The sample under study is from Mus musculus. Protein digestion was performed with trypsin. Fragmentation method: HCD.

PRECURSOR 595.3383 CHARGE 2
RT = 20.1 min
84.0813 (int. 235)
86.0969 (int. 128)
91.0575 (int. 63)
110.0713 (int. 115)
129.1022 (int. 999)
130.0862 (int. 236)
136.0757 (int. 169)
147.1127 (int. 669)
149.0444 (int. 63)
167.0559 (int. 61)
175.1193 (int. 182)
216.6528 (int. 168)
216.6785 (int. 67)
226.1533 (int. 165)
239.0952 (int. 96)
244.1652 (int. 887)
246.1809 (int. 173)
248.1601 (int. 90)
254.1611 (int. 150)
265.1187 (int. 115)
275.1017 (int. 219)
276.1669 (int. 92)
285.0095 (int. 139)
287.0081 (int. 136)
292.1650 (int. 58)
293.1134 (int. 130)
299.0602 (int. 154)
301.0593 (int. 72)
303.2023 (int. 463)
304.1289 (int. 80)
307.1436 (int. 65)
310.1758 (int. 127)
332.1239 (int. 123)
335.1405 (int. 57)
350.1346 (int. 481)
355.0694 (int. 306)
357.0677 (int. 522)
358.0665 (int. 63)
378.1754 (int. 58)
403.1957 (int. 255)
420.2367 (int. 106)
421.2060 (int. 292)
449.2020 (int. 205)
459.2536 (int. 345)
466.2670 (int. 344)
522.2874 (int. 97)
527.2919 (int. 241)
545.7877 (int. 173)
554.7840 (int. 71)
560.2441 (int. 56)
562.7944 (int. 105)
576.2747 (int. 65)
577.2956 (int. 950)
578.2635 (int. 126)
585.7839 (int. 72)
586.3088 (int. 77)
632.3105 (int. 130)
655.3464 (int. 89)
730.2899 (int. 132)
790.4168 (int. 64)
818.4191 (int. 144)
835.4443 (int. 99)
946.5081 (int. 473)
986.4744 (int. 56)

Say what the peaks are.
y(1)+ +K (147.1127), y(2)+ +P (244.1652), b(5)+ (527.2919), b(6)+ +Q (655.3464), b(7)+ +Y (818.4191), b(8)+ +K (946.5081), b(9)++ +P (522.2874), y(1)-H2O+ (129.1022), y(1)-NH3+ (130.0862), y(2)-H2O+ (226.1533), a(7)+ (790.4168), K-NH3 immonium (84.0813), L/I immonium (86.0969), Y immonium (136.0757)

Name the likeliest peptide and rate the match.
* LRAADQYKPK (very high, 98%)

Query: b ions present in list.
b5, b6, b7, b8 and b9.